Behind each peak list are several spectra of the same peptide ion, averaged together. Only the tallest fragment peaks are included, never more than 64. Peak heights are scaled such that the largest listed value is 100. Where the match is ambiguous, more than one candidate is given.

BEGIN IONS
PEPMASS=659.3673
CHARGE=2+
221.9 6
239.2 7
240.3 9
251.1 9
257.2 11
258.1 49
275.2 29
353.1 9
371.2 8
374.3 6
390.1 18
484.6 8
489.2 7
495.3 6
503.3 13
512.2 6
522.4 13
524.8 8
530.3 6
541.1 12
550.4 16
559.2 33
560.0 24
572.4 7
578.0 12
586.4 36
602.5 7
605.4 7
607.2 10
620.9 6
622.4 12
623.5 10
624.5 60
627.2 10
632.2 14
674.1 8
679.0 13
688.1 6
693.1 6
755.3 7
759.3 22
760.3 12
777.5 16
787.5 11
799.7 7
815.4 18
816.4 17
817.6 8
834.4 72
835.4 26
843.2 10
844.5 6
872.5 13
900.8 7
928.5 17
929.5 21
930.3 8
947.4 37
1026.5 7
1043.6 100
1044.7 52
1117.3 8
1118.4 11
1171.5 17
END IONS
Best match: SIGLIGHHLDQK
Reliability: 99%
Molecular formula: C58H96N18O17; Theoretical neutral mass: 1316.7201 Da; From protein: Probable ATP-citrate synthase subunit 1 (SPBC1703.07, Q9P7W3); Species: Schizosaccharomyces pombe; Residues whose order the peaks leave open: S1-I2
Fragment matches: 240.3 b3-H2O, 257.2 y2-H2O, 258.1 b3, 275.2 y2, 353.1 b4-H2O, 371.2 b4, 390.1 y3, 503.3 y4, 541.1 b6, 550.4 y10-H2O++, 559.2 y10++, 586.4 b11++, 759.3 y6-H2O, 760.3 y6-H2O isotope, 777.5 y6, 815.4 b8, 834.4 y7, 835.4 y7 isotope, 928.5 b9, 929.5 y8-H2O, 947.4 y8, 1043.6 b10, 1044.7 b10 isotope, 1171.5 b11

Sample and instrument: The sample material stems from Schizosaccharomyces pombe. Fragmentation used: CID. Expect fragment mass errors of up to 0.5 m/z.